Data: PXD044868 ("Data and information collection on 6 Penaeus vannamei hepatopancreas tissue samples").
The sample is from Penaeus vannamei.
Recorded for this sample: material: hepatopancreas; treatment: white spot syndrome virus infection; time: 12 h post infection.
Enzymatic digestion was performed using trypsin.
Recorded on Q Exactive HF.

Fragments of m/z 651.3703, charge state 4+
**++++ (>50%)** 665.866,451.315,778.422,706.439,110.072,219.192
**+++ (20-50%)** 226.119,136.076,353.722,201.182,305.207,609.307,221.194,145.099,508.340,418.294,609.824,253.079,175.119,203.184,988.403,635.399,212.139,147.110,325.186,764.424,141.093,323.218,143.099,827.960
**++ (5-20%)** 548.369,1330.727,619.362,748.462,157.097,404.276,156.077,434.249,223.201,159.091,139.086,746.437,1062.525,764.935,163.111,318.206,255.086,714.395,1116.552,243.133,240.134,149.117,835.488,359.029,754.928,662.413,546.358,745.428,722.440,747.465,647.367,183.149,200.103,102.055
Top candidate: [iTRAQ8plex]-SQRPLDSELPQVLEPTGK[iTRAQ8plex]
How sure: highly likely
Formula: C100[13C]14H192N30[15N]2O36
Calculated monoisotopic mass: 2601.4587 Da
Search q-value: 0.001
Species: Penaeus vannamei
Neutral mass: 2601.452 Da
Order taken from the database: S1-L9, P15-T16
Explained peaks:
ion	m/z
imm E	102.055
internal PQV	325.186
y4++	353.722
y1	451.315
y2	508.340
b9++	665.866
y4	706.439
b10++	714.395
b11++	778.422
b12++	827.960
y5	835.488
b9	1330.727